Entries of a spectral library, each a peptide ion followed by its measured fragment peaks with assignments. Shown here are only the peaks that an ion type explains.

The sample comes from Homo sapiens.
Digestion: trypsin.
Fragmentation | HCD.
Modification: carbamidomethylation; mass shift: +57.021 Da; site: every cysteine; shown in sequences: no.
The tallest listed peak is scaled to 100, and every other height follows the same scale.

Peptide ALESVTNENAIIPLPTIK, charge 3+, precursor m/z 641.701
{1029.487, 17}[b10+] {1012.468, 7}[b10-NH3+] {894.606, 10}[y8+] {844.406, 6}[b8+]
{781.521, 36}[y7+] {668.436, 100}[y6+] {571.383, 7}[y5+] {482.263, 8}[b5-H2O+]
{458.298, 79}[y4+] {440.288, 12}[y4-H2O+] {409.246, 6}[internal PLPT] {383.193, 23}[b4-H2O+]
{314.172, 6}[b3+] {260.198, 9}[y2+] {244.094, 7}[internal NE] {243.134, 9}[internal LE]
{227.176, 12}[internal II] {216.099, 6}[internal TN] {215.139, 10}[internal TI] {211.145, 15}[internal IP]
{201.124, 9}[internal VT] {199.181, 18}[internal II-CO] {199.107, 7}[internal PT] {197.129, 6}[internal TI-H2O]
{185.129, 31}[b2+] {183.150, 15}[internal IP-CO] {181.098, 7}[internal PT-H2O] {157.134, 47}[a2+]
{147.113, 12}[y1+]
Assignment confidence: 99%